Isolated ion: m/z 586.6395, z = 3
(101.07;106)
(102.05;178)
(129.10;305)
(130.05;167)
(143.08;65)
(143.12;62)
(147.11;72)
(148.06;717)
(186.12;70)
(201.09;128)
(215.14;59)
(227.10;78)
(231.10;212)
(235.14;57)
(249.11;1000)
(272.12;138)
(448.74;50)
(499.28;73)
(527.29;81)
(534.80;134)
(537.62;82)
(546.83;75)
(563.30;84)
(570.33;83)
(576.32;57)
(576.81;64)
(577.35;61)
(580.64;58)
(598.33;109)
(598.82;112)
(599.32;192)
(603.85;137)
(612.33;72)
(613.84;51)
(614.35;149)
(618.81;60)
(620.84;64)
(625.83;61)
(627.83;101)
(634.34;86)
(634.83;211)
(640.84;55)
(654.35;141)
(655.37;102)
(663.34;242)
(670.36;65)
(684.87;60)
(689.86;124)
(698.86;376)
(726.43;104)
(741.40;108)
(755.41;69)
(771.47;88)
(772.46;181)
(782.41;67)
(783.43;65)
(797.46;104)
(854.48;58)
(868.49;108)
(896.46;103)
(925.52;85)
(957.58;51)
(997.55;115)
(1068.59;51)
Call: AALRDAKAAEAEAAGITE (confidence 99%)
Modified residues: none
Theoretical neutral mass: 1756.8955 Da
Error: +0.6 ppm
Share of listed intensity explained: 57%
Backbone bonds with an ion: 14 of 17
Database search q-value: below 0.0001
Order not shown by the fragments: L3-D5
Fragment assignments: 102.05 [immonium E]; 130.05 [y1-H2O]; 143.08 [b2]; 148.06 [y1]; 201.09 [internal-AE]; 215.14 [internal-IT]; 231.10 [y2-H2O]; 249.11 [y2]; 272.12 [internal-AAE]; 499.28 [b10^2+]; 527.29 [b5]; 534.80 [b11^2+]; 580.64 [parent-H2O^3+]; 598.33 [b6]; 599.32 [b12^2+]; 625.83 [b13-H2O^2+]; 634.83 [b13^2+]; 670.36 [b14^2+]; 689.86 [b15-H2O^2+]; 698.86 [b15^2+]; 726.43 [b7]; 755.41 [b16^2+]; 797.46 [b8]; 868.49 [b9]; 997.55 [b10]; 1068.59 [b11]

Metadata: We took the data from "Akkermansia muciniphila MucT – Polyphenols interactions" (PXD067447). The sample was prepared from Akkermansia muciniphila ATCC BAA-835. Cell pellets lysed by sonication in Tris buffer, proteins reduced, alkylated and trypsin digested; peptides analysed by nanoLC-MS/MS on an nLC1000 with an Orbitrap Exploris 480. Sample conditions: strain: MucT (ATCC BAA-835); material: cells; medium: basal medium; treatment: vehicle control; time: 21 h. Protease: trypsin. Fragment spectra were generated by HCD and measured on Orbitrap Exploris 480.